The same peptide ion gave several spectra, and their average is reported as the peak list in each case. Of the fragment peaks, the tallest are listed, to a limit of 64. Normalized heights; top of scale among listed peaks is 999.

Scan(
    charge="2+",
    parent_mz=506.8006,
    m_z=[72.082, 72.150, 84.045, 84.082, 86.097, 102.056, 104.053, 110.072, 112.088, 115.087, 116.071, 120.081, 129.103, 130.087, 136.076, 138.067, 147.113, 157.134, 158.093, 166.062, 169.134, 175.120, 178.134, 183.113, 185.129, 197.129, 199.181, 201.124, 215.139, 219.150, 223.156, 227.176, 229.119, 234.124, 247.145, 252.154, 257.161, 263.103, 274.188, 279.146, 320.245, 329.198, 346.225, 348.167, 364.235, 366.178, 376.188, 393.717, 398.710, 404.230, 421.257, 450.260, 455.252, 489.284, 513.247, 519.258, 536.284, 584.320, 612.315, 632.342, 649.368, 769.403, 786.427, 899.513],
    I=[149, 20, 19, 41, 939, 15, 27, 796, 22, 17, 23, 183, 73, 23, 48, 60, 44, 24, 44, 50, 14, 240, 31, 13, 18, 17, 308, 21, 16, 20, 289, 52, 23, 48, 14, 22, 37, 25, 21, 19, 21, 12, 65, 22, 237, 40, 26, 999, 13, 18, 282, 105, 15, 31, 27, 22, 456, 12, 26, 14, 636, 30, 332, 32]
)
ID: LLHIDFVR, probability 0.99
Mods: none; Calculated monoisotopic mass: 1011.5866 Da; Bond coverage: 7 of 7; Residues whose order the peaks leave open: none
Labelled peaks:
y6++	393.72
imm(L/I)	86.10
imm(H)	110.07
y5+	649.37
y4+	536.28
y6+	786.43
a2+	199.18
y3+	421.26
y1+	175.12
b3+	364.24
imm(F)	120.08
imm(V)	72.08
y7++	450.26
b3-H2O+	346.23
b2+	227.18
y1-NH3+	158.09
internal HID	366.18
y2-NH3+	257.16
y7+	899.51
y6-NH3+	769.40
internal HIDF	513.25
internal IDF	376.19
internal DF	263.10
internal ID	229.12
imm(R-NH3)	112.09
y4-NH3+	519.26
internal ID-CO	201.12
y2+	274.19
internal FV-CO	219.15
y3-NH3+	404.23
internal FV	247.15
y5-NH3+	632.34

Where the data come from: The biological material was derived from Escherichia coli. Precursors were fragmented using HCD.